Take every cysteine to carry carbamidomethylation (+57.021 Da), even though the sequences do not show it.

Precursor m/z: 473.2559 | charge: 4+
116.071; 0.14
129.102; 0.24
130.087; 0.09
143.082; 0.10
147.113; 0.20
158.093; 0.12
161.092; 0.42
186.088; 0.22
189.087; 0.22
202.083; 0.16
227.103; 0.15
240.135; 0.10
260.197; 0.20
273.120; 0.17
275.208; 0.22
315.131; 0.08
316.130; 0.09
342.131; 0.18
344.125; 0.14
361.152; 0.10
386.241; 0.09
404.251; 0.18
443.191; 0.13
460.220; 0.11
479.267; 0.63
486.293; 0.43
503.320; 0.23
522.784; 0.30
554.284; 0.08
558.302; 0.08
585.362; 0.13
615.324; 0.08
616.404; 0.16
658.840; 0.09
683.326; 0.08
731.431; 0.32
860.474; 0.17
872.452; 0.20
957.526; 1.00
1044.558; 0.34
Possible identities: none found
Measured neutral mass: 1888.994 Da

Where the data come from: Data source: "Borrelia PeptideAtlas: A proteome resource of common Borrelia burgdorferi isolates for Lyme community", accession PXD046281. The sample was sourced from Borreliella burgdorferi. Sample conditions: run type: fraction series; strain: B31-5A4; extract: total proteome, high pH reversed-phase fractionation; fraction: fraction 1.